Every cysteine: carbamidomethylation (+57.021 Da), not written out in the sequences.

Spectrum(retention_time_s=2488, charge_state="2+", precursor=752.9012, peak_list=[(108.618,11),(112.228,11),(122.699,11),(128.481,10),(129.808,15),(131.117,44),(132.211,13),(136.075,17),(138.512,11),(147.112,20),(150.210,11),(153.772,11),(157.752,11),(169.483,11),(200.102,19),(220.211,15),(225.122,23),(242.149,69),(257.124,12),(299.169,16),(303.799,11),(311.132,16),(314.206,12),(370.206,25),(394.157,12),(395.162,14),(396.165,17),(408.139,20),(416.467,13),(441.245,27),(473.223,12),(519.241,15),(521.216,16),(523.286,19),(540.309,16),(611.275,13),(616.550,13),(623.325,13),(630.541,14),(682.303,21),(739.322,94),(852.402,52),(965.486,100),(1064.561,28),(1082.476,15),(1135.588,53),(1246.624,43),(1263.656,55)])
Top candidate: IQQAVLLGYNEEK [0.99]
Precursor mass error: -3.6 ppm
Bonds covered: 9 of 12
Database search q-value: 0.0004
Observed mass: 1503.788 Da
Peptide ends: one end was not made by the enzyme
What each peak is: y8 965.486, y6 739.322, b2 242.149, y11 1263.656, y10 1135.588, y7 852.402, y11-NH3 1246.624, y9 1064.561, b4 441.245, b3 370.206, b2-NH3 225.122, y5 682.303, y1 147.112, b5-NH3 523.286, int QA 200.102, imm. Y 136.075, b5 540.309, int QAV 299.169, y4 519.241, y11-H2O^2 623.325, int QQ 257.124

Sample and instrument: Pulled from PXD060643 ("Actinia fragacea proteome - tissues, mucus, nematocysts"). Organism: Actinia fragacea. Sample details: extract: SDT buffer protein extract, trypsin digest. enzyme=trypsin. MS/MS acquired on Q Exactive HF.